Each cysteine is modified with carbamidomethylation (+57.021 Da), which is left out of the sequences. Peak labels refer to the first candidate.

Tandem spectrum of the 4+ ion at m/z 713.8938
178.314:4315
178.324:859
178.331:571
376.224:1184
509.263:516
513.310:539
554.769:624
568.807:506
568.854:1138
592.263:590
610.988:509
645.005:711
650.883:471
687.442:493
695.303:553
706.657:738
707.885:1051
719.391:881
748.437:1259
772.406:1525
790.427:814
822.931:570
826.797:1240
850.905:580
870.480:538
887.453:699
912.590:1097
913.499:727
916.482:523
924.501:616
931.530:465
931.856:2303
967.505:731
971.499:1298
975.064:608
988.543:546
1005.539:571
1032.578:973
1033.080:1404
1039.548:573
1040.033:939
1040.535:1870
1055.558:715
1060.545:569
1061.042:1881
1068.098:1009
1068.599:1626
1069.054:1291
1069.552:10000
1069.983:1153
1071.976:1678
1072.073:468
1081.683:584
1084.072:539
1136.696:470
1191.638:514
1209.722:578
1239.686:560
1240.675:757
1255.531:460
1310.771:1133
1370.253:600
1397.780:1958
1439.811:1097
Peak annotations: 1068.599 (c19^2 iso1), 772.406 (z13^2), 1033.080 (c18^2 iso1), 971.499 (z17^2), 826.797 (c22^3), 1310.771 (c12), 912.590 (c8), 1439.811 (c13), 707.885 (z12^2), 1068.098 (c19^2), 1032.578 (c18^2), 719.391 (z6), 790.427 (z7), 1240.675 (z22^2), 913.499 (c24^3), 887.453 (z15^2), 975.064 (c17^2), 1209.722 (c11), 822.931 (z14^2), 1239.686 (c22^2), 1084.072 (z19^2), 687.442 (c6)
Leading candidate: DLKVTIKPAPETEKRPQDAKNTM(ox)IL
Assignment confidence: 99%
Modified residues: oxidation on M23
Calculated mass: 2851.5477 Da
Precursor error: -0.6 ppm
Matched intensity: 30%
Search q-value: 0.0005
Protein match: Complement C3 (C3, P01024)
Location: 1362-1386
Observed mass: 2851.546 Da

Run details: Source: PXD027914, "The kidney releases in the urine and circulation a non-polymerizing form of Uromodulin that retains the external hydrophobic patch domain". The biological material was derived from Homo sapiens. Conditions of this sample: method: Orbitrap Fusion Lumos, chymotrypsin digest, EThcD. Proteins were cut into peptides with chymotrypsin. Fragmentation: EThcD.